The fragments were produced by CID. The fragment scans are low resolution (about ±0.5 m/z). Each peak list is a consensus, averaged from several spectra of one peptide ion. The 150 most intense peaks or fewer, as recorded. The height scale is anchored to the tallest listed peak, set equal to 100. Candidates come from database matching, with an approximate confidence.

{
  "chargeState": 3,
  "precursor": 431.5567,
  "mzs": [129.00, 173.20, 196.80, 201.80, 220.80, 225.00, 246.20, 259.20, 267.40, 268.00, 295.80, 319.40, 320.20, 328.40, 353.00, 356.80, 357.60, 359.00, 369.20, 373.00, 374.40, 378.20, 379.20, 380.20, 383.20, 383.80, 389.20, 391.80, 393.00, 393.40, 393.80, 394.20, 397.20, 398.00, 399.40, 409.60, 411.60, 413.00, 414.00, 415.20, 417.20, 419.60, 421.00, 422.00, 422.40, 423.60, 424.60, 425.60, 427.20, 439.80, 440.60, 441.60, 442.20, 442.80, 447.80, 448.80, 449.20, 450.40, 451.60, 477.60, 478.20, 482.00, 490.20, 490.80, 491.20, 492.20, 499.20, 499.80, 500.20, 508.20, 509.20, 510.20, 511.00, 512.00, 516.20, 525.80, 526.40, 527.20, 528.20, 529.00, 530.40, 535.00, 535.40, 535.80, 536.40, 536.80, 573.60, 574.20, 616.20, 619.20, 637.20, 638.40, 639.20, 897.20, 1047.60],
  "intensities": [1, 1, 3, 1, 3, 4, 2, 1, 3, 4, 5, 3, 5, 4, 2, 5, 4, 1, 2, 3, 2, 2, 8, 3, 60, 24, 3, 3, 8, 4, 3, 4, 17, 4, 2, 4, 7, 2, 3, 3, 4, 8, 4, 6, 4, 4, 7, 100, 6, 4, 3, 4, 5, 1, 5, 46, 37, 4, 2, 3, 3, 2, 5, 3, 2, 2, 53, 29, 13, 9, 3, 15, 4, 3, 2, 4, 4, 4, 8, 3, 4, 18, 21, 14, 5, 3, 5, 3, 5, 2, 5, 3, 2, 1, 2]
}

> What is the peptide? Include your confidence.
E(pyro)LATMKEDFVK
Match confidence: 99%
Close rivals: nothing close

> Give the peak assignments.
225.00 [b2] | 383.20 [y6^2] | 397.20 [b4] | 425.60 [p-H2O^3] | 448.80 [y7^2] | 499.20 [y8^2] | 508.20 [y4] | 509.20 [y4 M+1] | 510.20 [b5-H2O] | 528.20 [b5] | 535.00 [y9^2] | 637.20 [y5]